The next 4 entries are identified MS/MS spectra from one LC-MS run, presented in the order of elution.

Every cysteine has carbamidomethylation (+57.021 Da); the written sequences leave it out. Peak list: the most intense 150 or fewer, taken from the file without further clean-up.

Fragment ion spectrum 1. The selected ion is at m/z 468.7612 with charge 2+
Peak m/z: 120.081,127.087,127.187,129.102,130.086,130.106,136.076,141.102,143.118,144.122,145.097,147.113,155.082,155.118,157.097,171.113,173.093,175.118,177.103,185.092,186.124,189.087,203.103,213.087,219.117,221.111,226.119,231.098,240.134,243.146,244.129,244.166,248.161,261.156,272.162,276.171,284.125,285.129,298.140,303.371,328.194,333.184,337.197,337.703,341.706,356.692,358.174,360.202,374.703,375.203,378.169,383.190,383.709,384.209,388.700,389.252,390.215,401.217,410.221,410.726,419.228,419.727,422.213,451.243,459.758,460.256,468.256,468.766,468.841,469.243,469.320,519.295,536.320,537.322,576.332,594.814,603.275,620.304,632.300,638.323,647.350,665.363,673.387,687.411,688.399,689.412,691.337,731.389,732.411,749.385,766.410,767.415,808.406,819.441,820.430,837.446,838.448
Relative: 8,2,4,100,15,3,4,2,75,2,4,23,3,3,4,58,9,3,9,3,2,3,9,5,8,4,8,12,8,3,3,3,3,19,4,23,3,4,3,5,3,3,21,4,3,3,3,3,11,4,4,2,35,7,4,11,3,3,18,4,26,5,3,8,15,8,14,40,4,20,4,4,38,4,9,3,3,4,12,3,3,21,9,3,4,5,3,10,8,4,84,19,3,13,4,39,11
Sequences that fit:
1) VATEFKNK, very strong, 99%
Fragment ions: y1 = 147.113, y2 = 261.156, y3 = 389.252, y4 = 536.320, y5 = 665.363, y5^2+ = 333.184, y6 = 766.410, y6^2+ = 383.709, y7 = 837.446, y7^2+ = 419.228, b2 = 171.113, b3 = 272.162, y1-H2O = 129.102, y1-NH3 = 130.086, y2-H2O = 243.146, y2-NH3 = 244.129, y4-NH3 = 519.295, y5-H2O = 647.350, y6-NH3 = 749.385, y6-H2O^2+ = 374.703, y7-H2O = 819.441, y7-H2O^2+ = 410.221, b4-H2O = 383.190, a2 = 143.118, a3 = 244.166, p-H2O^2+ = 459.758, internal AT-CO = 145.097, internal AT-H2O = 155.082, internal AT = 173.093, internal TE-CO = 203.103, internal TE-H2O = 213.087, internal TE = 231.098, internal FK = 276.171, internal TEF = 378.169, internal FKN = 390.215, imm. F = 120.081, y1-H2O 13C = 130.106, a2 13C = 144.122, y6-H2O^2+ 13C = 375.203, y6^2+ 13C = 384.209, y7-H2O^2+ 13C = 410.726, y7^2+ 13C = 419.727, p-H2O^2+ 13C = 460.256, y4 13C = 537.322, y6 13C = 767.415, y7 13C = 838.448

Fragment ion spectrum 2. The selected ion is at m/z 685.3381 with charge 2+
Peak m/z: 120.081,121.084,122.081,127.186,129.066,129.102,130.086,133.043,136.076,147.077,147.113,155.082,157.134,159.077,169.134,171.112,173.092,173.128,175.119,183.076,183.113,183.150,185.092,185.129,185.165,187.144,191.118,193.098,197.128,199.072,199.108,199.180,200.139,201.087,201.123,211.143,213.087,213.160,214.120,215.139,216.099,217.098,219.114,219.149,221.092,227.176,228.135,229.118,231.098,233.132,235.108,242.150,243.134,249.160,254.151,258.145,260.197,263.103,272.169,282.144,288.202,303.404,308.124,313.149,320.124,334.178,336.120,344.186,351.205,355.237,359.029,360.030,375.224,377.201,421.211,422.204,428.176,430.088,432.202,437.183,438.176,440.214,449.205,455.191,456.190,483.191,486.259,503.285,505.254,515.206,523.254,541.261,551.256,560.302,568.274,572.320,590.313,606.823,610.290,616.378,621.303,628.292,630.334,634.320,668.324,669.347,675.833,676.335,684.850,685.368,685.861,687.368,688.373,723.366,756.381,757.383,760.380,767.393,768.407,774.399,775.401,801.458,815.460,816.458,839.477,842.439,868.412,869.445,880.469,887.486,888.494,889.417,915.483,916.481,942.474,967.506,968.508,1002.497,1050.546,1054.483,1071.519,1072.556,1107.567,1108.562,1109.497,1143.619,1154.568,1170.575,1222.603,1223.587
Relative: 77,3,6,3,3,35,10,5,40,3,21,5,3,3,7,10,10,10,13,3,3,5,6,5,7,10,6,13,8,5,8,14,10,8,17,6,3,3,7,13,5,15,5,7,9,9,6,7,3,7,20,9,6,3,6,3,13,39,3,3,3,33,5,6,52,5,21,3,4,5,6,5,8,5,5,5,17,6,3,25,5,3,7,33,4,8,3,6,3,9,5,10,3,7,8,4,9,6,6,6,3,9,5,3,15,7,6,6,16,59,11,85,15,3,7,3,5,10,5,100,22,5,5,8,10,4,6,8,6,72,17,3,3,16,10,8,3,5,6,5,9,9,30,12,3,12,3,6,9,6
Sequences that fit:
1) FDGYLSPSQDLK, very strong, 99%
Fragment ions: y1 = 147.113, y2 = 260.197, y3 = 375.224, y4 = 503.285, y5 = 590.313, y6 = 687.368, y6^2+ = 344.186, y7 = 774.399, y8 = 887.486, y9 = 1050.546, y10 = 1107.567, y11 = 1222.603, b2 = 263.103, b3 = 320.124, b4 = 483.191, y1-H2O = 129.102, y1-NH3 = 130.086, y4-NH3 = 486.259, a2 = 235.108, a4 = 455.191, p-H2O^2+ = 676.335, internal LS-CO = 173.128, internal LS-H2O = 183.113, internal SP = 185.092, internal GY-CO = 193.098, internal LS = 201.123, internal SQ = 216.099, internal GY = 221.092, internal DL = 229.118, internal PSQ = 313.149, internal GYL = 334.178, internal DGY = 336.120, internal GYLS = 421.211, internal PSQD = 428.176, internal DGYL = 449.205, internal PSQDL = 541.261, imm. F = 120.081, imm. Y = 136.076, imm. F 13C = 121.084, a4 13C = 456.190, y6 13C = 688.373, y7 13C = 775.401, y8 13C = 888.494, y10 13C = 1108.562

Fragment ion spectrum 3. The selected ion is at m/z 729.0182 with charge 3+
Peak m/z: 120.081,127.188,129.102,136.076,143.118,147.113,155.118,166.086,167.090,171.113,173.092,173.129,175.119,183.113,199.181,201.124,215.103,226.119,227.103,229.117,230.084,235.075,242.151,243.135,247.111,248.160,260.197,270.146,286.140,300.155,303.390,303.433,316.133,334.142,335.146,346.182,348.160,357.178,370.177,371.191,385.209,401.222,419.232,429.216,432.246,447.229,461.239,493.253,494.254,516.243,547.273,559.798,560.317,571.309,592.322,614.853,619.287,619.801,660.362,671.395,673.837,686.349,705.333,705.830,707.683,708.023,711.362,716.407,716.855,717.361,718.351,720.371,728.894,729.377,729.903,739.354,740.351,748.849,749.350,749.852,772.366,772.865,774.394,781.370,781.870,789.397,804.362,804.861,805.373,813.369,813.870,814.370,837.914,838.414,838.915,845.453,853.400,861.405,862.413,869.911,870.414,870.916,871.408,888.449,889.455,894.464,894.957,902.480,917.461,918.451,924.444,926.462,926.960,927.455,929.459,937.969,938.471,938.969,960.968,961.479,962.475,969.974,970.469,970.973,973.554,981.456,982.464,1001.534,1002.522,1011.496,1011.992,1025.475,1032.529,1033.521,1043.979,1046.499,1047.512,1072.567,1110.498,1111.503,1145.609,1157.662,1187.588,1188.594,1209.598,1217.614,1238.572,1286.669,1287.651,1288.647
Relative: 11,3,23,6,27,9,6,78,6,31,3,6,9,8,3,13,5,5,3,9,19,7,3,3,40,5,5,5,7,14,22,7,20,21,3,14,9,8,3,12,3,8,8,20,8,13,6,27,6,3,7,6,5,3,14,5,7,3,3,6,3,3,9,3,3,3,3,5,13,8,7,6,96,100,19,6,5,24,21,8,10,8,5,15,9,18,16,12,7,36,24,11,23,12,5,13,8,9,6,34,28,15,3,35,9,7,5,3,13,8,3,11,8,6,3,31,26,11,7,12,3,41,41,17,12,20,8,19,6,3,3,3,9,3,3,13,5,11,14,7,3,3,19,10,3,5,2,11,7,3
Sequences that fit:
1) VM(ox)SLIESGNKEGANM(ox)VFGGGR, very strong, 99%
Fragment ions: y1 = 175.119, y4 = 346.182, y5 = 493.253, y6 = 592.322, y7 = 739.354, y7^2+ = 370.177, y8 = 853.400, y9 = 924.444, y10 = 981.456, y11 = 1110.498, y12^2+ = 619.801, y14^2+ = 705.333, y15^2+ = 748.849, y16^2+ = 813.369, y17^2+ = 869.911, y18^2+ = 926.462, y19^2+ = 969.974, b2 = 247.111, b3 = 334.142, b4 = 447.229, b5 = 560.317, y8-CH4SO = 789.397, y11-CH4SO = 1046.499, y13-CH4SO = 1288.647, y15-CH4SO^2+ = 716.855, y16-CH4SO^2+ = 781.370, y16-H2O^2+ = 804.362, y17-CH4SO^2+ = 837.914, y17-NH3^2+ = 861.405, y18-H2O^2+ = 917.461, y19-CH4SO^2+ = 937.969, y19-H2O^2+ = 960.968, b2-CH4SO = 183.113, b3-CH4SO = 270.146, b3-H2O = 316.133, b4-H2O = 429.216, a4 = 419.232, p-CH4SO^3+ = 707.683, internal M(ox)SL = 348.160, imm. F = 120.081, b3 13C = 335.146, y5 13C = 494.254, y14^2+ 13C = 705.830, p-CH4SO^3+ 13C = 708.023, y15-CH4SO^2+ 13C = 717.361, y7 13C = 740.351, y15^2+ 13C = 749.350, y15^2+ 13C2 = 749.852, y16-CH4SO^2+ 13C = 781.870, y16-H2O^2+ 13C = 804.861, y16^2+ 13C = 813.870, y16^2+ 13C2 = 814.370, y17-CH4SO^2+ 13C = 838.414, y17-CH4SO^2+ 13C2 = 838.915, y17^2+ 13C = 870.414, y17^2+ 13C2 = 870.916, y18^2+ 13C = 926.960, y18^2+ 13C2 = 927.455, y19-CH4SO^2+ 13C = 938.471, y19-CH4SO^2+ 13C2 = 938.969, y19^2+ 13C = 970.469, y19^2+ 13C2 = 970.973, y10 13C = 982.464, y11 13C = 1111.503

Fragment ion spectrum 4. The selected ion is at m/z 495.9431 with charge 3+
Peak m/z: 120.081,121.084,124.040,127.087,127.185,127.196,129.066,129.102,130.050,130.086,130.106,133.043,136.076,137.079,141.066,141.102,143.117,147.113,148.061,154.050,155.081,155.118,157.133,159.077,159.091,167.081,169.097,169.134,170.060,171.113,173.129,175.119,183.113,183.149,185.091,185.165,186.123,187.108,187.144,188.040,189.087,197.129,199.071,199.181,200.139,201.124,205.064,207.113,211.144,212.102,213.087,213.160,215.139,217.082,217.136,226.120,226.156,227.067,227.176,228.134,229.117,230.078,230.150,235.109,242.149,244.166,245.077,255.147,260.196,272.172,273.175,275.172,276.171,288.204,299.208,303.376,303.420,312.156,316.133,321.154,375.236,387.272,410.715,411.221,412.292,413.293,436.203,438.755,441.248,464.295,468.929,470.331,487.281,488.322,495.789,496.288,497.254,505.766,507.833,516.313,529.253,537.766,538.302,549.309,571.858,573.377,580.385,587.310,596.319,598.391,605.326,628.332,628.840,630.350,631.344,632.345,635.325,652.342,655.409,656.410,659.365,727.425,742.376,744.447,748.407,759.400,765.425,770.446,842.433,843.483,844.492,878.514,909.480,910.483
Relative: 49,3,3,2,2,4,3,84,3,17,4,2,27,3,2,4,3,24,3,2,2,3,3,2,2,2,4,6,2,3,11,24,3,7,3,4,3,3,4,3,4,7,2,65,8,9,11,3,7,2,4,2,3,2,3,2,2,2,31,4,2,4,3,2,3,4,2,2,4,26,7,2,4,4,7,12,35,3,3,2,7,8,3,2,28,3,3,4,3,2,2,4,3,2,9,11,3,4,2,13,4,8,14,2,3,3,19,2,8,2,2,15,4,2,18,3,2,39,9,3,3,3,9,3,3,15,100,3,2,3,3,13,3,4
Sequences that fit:
1) KGLIPAM(ox)QDEVIR, very strong, 99%
Fragment ions: y1 = 175.119, y2 = 288.204, y3 = 387.272, y4 = 516.313, y5 = 631.344, y6 = 759.400, y9^2+ = 537.766, b2 = 186.123, b3 = 299.208, b4 = 412.292, b6 = 580.385, y6-NH3 = 742.376, y7-CH4SO = 842.433, y9-CH4SO^2+ = 505.766, y9-NH3^2+ = 529.253, b2-NH3 = 169.097, b3-H2O^2+ = 141.102, b4 13C = 413.293, y5 13C = 632.345

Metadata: Protease used: trypsin. Which fragmentation method? HCD.